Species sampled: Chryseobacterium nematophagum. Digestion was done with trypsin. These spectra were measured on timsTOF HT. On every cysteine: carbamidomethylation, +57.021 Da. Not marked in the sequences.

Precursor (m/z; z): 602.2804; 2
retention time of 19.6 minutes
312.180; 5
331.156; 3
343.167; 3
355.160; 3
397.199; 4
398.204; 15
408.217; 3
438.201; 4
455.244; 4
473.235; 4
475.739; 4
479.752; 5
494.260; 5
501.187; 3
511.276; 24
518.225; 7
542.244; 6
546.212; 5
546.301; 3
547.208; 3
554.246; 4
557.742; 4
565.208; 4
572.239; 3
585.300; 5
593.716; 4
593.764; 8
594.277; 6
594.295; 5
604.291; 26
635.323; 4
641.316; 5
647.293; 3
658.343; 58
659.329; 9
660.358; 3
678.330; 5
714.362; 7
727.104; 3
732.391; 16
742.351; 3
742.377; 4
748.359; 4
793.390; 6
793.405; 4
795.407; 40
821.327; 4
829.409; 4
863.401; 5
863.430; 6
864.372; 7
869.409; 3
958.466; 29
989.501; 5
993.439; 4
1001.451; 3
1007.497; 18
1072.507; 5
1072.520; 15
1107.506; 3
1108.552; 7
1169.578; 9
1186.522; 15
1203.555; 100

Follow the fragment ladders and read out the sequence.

The precursor ion at m/z 602.2804 carries charge 2+, so its neutral mass is 1202.546 Da.

Reading the y ions from the C-terminus, with water plus a proton (19.018) as the start:
y2 312.180: +293.162 = a mass that would fit H + R
y4 511.276: +199.096 = a mass that would fit A + Q
y5 658.343: +147.067 = F
y6 795.407: +137.064 = H
y7 958.466: +163.059 = Y
y8 1072.507: +114.041 = N
Delta (MH+ - last y): 131.05 = M

b ions read from the N-terminal end; the starting point is a proton (1.007):
b? 546.212: +545.205 = a stretch of undetermined residues
b? 821.327: +275.115 = a mass that would fit F + Q, or K + M(+15.99)
From the final b ion to the whole peptide (MH+ minus water): 364.22 = a stretch of undetermined residues

b 821.327 plus y 511.276 differs from the neutral mass plus two protons by 128.04 = Q
b 821.327 plus y 312.180 differs from the neutral mass plus two protons by 71.05 = A

From these steps alone: MNYHFQA<gap 293.162>.

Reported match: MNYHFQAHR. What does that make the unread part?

293.162 Da is HR, whose residues add up to 293.160.
The peptide's calculated mass is 1202.540 Da.

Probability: 0.99
Assigned peaks: 312.180 y2 | 511.276 y4 | 658.343 y5 | 795.407 y6 | 398.204 y6++ | 958.466 y7 | 1072.507 y8 | 546.212 b4 | 821.327 b6 | 641.316 y5-NH3 | 593.764 precursor-NH3++ | 1203.555 precursor